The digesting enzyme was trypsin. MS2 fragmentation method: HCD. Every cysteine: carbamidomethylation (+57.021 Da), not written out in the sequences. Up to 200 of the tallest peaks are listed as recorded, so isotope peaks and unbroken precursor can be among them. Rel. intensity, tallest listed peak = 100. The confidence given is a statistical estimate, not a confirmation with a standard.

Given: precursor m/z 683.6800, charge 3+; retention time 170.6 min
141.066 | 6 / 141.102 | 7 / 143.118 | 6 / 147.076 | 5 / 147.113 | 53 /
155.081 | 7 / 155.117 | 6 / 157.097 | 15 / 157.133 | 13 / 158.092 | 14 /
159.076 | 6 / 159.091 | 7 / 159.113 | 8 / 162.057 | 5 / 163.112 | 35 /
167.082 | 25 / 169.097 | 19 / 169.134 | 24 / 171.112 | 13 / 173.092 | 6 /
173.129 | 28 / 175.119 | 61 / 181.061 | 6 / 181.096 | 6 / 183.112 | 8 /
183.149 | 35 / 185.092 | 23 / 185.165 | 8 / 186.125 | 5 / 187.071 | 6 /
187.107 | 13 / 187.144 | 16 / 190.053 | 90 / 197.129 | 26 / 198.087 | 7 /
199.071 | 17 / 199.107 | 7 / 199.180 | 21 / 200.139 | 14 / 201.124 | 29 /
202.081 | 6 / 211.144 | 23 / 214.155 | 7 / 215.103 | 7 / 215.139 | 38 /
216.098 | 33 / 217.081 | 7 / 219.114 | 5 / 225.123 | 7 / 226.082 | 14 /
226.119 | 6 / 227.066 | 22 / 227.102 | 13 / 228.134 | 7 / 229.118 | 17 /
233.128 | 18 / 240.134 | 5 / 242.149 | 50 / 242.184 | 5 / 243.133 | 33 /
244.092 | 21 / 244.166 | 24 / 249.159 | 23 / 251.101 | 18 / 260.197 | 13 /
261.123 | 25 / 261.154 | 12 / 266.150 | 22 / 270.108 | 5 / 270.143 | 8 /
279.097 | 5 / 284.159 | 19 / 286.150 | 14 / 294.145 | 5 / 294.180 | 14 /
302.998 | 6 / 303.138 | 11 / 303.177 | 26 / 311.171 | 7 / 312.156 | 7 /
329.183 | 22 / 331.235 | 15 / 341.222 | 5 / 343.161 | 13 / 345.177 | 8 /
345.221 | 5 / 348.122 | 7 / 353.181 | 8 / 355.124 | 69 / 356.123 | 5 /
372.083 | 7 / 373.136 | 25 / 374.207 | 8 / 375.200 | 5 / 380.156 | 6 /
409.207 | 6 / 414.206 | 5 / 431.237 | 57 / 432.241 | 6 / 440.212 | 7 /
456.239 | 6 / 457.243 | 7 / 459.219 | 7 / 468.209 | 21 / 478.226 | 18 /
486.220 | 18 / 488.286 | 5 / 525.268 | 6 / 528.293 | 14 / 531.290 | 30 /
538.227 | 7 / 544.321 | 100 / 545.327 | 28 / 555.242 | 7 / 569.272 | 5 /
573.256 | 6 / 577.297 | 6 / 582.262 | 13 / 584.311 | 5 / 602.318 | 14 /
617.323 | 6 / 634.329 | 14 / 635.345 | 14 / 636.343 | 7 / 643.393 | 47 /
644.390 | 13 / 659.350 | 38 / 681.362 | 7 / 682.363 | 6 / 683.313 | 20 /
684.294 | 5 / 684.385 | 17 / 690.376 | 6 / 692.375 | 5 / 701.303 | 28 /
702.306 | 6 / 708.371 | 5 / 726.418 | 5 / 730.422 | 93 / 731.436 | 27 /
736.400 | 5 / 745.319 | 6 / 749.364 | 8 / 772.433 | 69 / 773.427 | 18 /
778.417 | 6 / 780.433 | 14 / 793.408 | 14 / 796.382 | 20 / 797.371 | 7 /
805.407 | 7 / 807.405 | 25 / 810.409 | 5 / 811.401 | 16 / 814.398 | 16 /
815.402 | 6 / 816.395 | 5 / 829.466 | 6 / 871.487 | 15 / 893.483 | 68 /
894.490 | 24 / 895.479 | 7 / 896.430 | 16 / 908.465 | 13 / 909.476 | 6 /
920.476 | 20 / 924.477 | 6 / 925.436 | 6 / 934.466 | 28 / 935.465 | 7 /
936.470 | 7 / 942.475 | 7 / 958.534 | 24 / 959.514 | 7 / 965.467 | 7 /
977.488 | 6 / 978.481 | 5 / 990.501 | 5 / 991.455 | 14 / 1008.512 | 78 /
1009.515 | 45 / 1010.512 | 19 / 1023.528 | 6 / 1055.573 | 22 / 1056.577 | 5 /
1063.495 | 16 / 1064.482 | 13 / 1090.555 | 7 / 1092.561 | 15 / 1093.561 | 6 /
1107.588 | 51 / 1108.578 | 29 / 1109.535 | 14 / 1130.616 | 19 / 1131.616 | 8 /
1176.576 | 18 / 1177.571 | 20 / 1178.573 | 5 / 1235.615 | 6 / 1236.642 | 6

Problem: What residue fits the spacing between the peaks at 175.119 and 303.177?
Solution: Spacing 128.058 -> glutamine (Q), residue mass 128.059.

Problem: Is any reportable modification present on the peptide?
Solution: No reportable modification.

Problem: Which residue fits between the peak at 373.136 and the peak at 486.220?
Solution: They sit 113.084 apart, and that matches leucine or isoleucine (L/I) (residue mass 113.084).

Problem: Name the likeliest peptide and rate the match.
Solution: EDQLSQLQVDYSVLQQR
Posterior probability: 99%

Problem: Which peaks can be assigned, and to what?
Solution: y4 (544.321) | y6 (730.422) | y8 (1008.512) | b3-H2O (355.124) | y7 (893.483) | y1 (175.119) | y3 (431.237) | y9 (1107.588) | y5 (643.393) | y8 isotope (1009.515) | y4 isotope (545.327) | y2 (303.177) | b3 (373.136) | y7 isotope (894.490) | int QLS (329.183) | b2-H2O (227.066) | b4-H2O (468.209) | b7-H2O (796.382) | y8 2nd isotope (1010.512) | b4 (486.220) | b7 (814.398) | y2-NH3 (286.150) | y1-NH3 (158.092) | int QVD (343.161) | b5-H2O (555.242) | int QLS-H2O (311.171) | a2 (217.081) | b7-NH3 (797.371) | y9-NH3 (1090.555) | int QLSQ (457.243) | b5 (573.256) | b7 isotope (815.402) | y3 isotope (432.241) | b8-NH3 (925.436) | int LQV (341.222) | y8-H2O (990.501) | y3-NH3 (414.206)

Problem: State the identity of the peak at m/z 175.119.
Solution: Identity of m/z 175.119: y1 - the last residue (R), charge 1+.

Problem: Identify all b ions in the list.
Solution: b3, b4, b5 and b7.

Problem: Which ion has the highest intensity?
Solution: m/z 544.321 = y4; the last 4 residues (LQQR), charge 1+.

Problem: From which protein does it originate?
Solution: Filamin-A-interacting protein 1 (FILIP1, Q7Z7B0), residues 738 to 754.